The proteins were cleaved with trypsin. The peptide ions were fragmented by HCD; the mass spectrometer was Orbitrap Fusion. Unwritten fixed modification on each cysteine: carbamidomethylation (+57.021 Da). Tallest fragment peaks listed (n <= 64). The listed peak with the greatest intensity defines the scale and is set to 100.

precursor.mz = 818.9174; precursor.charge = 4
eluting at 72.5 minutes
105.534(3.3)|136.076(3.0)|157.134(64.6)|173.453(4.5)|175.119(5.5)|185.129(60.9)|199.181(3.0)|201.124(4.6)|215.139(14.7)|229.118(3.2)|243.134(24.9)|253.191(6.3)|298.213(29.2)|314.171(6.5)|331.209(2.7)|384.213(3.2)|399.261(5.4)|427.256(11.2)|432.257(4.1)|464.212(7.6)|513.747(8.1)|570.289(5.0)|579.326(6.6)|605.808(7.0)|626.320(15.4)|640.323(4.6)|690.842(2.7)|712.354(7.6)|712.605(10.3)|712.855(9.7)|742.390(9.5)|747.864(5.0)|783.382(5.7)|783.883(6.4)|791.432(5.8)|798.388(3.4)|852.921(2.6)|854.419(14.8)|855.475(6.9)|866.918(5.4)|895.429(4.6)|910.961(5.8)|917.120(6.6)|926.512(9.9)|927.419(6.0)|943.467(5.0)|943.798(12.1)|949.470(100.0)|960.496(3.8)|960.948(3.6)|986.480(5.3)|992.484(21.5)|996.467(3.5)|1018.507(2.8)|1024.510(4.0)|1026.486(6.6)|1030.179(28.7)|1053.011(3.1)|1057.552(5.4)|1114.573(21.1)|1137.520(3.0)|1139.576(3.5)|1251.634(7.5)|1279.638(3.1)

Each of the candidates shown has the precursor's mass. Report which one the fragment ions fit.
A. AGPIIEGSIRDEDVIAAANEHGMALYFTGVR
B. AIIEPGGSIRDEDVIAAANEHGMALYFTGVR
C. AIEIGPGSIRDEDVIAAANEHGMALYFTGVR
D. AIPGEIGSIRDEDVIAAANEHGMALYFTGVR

B = AIIEPGGSIRDEDVIAAANEHGMALYFTGVR. Matched b and y ions by option: 17 for A, 24 for B, 22 for C and 19 for D.

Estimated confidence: 0.99
What each peak is: 136.076 imm Y | 157.134 a2 | 175.119 y1 | 185.129 b2 | 201.124 internal-SI | 215.139 internal-IE-CO | 243.134 internal-IE | 298.213 b3 | 331.209 y3 | 399.261 a4 | 427.256 b4 | 432.257 y4 | 579.326 y5 | 626.320 y11++ | 690.842 y12++ | 742.390 y6 | 747.864 y13++ | 783.382 y14++ | 783.883 y14++ isotope | 854.419 y16++ | 855.475 y7 | 910.961 y17++ | 917.120 y26+++ | 926.512 y8 | 949.470 y27+++ | 960.496 y18++ | 992.484 y28+++ | 1030.179 y29+++ | 1057.552 y9 | 1114.573 y10 | 1251.634 y11